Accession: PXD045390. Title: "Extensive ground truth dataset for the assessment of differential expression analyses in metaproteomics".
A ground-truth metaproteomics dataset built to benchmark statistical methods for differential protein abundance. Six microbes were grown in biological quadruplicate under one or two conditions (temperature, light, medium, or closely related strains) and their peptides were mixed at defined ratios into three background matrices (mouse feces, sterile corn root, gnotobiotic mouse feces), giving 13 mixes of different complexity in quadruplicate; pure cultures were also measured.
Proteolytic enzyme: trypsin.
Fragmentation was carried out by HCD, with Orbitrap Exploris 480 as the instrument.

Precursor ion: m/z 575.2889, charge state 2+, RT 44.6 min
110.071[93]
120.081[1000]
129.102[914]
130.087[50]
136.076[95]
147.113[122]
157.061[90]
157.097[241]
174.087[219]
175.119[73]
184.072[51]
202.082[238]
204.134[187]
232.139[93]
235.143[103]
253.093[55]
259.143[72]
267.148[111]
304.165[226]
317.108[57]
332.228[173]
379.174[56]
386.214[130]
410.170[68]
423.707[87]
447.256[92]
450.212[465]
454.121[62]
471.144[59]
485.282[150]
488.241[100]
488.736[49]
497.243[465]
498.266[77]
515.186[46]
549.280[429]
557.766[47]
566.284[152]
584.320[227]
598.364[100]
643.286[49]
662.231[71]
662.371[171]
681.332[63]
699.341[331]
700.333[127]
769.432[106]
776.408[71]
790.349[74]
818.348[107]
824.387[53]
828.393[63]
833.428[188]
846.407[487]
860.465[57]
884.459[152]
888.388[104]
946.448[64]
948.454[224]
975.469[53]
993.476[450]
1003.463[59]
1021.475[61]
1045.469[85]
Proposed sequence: GVFFDHDKGK
Probability: 99%
Also possible: none
Modified residues: none | Elemental formula: C53H76N14O15 | Calculated monoisotopic mass: 1148.5615 Da | Precursor error: +1.6 ppm | Share of listed intensity explained: 58% | Backbone bonds with an ion: 8 of 9 | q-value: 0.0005 | Peptide ends: one end was not made by the enzyme | Stretches of unproven order: G1-V2
Peak identities:
110.071[93] imm H
120.081[1000] imm F
129.102[914] a2
130.087[50] y1-NH3
136.076[95] ?
147.113[122] y1
157.061[90] ?
157.097[241] b2
174.087[219] ?
175.119[73] ?
184.072[51] ?
202.082[238] ?
204.134[187] y2
232.139[93] ?
235.143[103] ?
253.093[55] int DH
259.143[72] ?
267.148[111] ?
304.165[226] b3
317.108[57] ?
332.228[173] y3
379.174[56] ?
386.214[130] ?
410.170[68] int FFD
423.707[87] y7^2+
447.256[92] y4
450.212[465] ?
454.121[62] ?
471.144[59] ?
485.282[150] ?
488.241[100] y8-H2O^2+
488.736[49] ?
497.243[465] y8^2+
498.266[77] ?
515.186[46] int FDHD
549.280[429] ?
557.766[47] ?
566.284[152] precursor-H2O^2+
584.320[227] y5
598.364[100] ?
643.286[49] ?
662.231[71] ?
662.371[171] ?
681.332[63] y6-H2O
699.341[331] y6
700.333[127] ?
769.432[106] ?
776.408[71] ?
790.349[74] a7
818.348[107] b7
824.387[53] ?
828.393[63] y7-H2O
833.428[188] ?
846.407[487] y7
860.465[57] ?
884.459[152] ?
888.388[104] ?
946.448[64] b8
948.454[224] ?
975.469[53] y8-H2O
993.476[450] y8
1003.463[59] b9
1021.475[61] ?
1045.469[85] ?